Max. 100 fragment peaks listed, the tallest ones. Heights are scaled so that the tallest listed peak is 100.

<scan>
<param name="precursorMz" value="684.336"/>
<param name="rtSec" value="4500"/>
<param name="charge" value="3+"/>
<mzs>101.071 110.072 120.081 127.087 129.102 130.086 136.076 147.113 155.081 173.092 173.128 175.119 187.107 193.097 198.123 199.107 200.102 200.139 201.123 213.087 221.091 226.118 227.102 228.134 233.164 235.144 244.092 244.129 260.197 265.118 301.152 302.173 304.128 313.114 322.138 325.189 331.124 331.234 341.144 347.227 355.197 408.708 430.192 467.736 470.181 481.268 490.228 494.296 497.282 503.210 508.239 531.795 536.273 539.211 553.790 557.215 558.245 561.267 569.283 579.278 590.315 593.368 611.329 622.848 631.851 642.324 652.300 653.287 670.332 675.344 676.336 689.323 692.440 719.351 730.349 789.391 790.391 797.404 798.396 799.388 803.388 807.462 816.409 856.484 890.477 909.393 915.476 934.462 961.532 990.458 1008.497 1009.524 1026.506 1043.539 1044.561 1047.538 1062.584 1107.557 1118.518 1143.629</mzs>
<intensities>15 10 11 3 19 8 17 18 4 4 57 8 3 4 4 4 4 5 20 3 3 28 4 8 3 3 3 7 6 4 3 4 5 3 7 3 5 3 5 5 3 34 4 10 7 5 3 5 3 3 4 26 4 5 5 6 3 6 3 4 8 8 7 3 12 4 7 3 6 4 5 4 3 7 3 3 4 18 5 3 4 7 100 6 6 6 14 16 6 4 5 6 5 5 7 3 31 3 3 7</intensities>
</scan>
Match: GSVYTAQSDVQVPENESIK [99%]
Calculated mass: 2049.9855 Da
Explained intensity: 43%
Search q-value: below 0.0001
Residues whose order the peaks leave open: G1-V3, Y4-T5, Q7-D9, N15-E16
Fragment assignments:
147.113  y1
260.197  y2
347.227  y3
590.315  y5
719.351  y6
816.409  y7
408.708  y7++
915.476  y8
1043.539  y9
244.129  b3
508.239  b5
579.278  b6
909.393  b9
129.102  y1-H2O
130.086  y1-NH3
798.396  y7-H2O
799.388  y7-NH3
1026.506  y9-NH3
226.118  b3-H2O
490.228  b5-H2O
561.267  b6-H2O
689.323  b7-H2O
990.458  b10-H2O
1118.518  b11-H2O
301.152  int. TAQ
313.114  int. QSD-H2O
325.189  int. QVP
331.124  int. QSD
341.144  int. PEN
430.192  int. QSDV
101.071  immonium Q
136.076  immonium Y

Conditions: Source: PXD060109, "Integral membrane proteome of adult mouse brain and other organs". Sample from Mus musculus. Digested with trypsin.